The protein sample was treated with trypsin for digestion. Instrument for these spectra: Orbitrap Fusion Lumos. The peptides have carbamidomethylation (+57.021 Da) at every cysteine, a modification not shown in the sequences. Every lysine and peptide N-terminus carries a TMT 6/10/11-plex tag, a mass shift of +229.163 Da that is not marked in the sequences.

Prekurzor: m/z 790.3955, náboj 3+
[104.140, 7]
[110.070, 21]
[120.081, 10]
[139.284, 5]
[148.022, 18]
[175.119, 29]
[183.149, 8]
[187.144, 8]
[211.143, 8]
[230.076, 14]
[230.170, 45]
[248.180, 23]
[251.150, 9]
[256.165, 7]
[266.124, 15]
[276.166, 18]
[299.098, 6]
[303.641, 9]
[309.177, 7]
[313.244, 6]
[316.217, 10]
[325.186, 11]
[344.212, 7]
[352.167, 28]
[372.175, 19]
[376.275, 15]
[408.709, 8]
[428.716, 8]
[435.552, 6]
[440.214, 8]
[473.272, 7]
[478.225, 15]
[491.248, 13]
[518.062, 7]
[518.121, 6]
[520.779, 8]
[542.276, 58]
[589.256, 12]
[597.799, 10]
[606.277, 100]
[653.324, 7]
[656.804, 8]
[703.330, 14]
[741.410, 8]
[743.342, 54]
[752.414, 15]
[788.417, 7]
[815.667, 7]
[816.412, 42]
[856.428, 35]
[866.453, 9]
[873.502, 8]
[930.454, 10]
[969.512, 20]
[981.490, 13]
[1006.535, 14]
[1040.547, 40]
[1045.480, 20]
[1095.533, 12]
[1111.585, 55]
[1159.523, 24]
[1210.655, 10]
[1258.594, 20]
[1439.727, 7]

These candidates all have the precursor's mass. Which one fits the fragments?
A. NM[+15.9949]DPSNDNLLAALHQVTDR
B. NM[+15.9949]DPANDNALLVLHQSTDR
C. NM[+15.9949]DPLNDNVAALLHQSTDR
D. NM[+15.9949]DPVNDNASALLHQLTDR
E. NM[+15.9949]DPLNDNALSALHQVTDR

Option C: NM[+15.9949]DPLNDNVAALLHQSTDR.

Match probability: 99%
What each peak is: 175.119 [y1], 478.225 [y4], 743.342 [y6], 372.175 [y6++], 856.428 [y7], 428.716 [y7++], 969.512 [y8], 1040.547 [y9], 520.779 [y9++], 1111.585 [y10], 1210.655 [y11], 1439.727 [y13], 344.212 [b1], 491.248 [b2], 606.277 [b3], 703.330 [b4], 816.412 [b5], 930.454 [b6], 1045.480 [b7], 1159.523 [b8], 1258.594 [b9], 542.276 [b3-CH4SO], 752.414 [b5-CH4SO], 866.453 [b6-CH4SO], 1095.533 [b8-CH4SO], 981.490 [b16-NH3++], 316.217 [a1], 788.417 [a5], 183.149 [internal PL-CO], 211.143 [internal PL], 230.076 [internal ND], 251.150 [internal LH], 256.165 [internal AAL], 266.124 [internal HQ], 325.186 [internal PLN], 440.214 [internal DPLN], 653.324 [internal PLNDNV], 110.070 [imm. H], 230.170 [whole tag]